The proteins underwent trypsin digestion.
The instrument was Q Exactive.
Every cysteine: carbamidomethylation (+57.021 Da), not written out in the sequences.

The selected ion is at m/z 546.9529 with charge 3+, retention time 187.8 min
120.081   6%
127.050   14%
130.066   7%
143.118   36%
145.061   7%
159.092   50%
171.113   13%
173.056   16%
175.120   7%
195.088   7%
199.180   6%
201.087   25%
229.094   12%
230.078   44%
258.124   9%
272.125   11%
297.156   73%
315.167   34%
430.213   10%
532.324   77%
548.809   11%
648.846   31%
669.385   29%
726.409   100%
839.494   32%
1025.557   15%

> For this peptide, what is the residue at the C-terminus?
Arginine (R)

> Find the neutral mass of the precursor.
First m/z − 1.00728, then × 3: 1637.837 Da.

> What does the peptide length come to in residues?
It contains 15 residues.

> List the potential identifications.
* GDGIAEAWLGHPIFR (prob. 0.99)

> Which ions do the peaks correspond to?
- 120.081: F immonium
- 143.118: int GI-CO
- 145.061: a2
- 159.092: W immonium
- 171.113: int GI
- 173.056: b2
- 175.120: y1
- 195.088: int GH
- 201.087: int AE
- 230.078: b3
- 258.124: int AW
- 272.125: int AEA
- 532.324: y4
- 548.809: y9²⁺
- 648.846: y11²⁺
- 669.385: y5
- 726.409: y6
- 839.494: y7
- 1025.557: y8

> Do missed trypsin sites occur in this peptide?
None were missed.

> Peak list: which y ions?
y1, y4, y5, y6, y7, y8, y9 and y11.

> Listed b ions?
b2 and b3.

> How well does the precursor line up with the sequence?
The calculated m/z is 546.9511, so the error is +3.3 ppm.